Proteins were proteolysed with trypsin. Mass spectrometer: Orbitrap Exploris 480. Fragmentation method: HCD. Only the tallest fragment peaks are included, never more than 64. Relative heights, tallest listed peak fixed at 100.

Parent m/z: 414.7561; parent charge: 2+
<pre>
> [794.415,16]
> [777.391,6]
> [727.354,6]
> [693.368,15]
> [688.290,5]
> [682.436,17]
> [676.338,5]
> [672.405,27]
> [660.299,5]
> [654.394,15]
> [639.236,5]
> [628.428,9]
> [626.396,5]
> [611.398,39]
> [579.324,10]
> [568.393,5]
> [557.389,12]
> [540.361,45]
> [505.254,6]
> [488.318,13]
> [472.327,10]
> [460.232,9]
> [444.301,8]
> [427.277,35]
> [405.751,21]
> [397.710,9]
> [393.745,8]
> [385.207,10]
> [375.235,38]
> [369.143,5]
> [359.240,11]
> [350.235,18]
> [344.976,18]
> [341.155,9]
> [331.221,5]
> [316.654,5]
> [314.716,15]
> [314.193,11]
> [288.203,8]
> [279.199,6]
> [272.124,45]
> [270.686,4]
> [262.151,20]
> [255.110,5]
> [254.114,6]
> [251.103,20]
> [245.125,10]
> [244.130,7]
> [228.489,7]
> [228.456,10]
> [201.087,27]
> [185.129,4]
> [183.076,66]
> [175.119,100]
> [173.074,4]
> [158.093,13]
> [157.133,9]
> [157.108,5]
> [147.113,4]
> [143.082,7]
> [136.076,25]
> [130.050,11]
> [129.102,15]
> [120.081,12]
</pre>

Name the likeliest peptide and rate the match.
- [Acetyl]-SAALLRR (0.99)

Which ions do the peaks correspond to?
175.119 y1 | 183.076 b2-18 | 540.361 y4-17 | 272.124 b3 | 611.398 y5-17 | 427.277 y3-17 | 201.087 b2 | 405.751 prec-18^2 | 350.235 y6^2 | 682.436 y6-17 | 314.716 y5^2 | 654.394 b6 | 158.093 y1-17 | 557.389 y4 | 314.193 y2-17 | 130.050 b1 | 385.207 b4 | 628.428 y5 | 157.133 AL-28 internal | 444.301 y3 | 143.082 AA internal | 244.130 a3 | 254.114 b3-18 | 279.199 y4^2 | 157.108 y1-18 | 626.396 a6 | 331.221 y2 | 270.686 y4-17^2 | 185.129 AL internal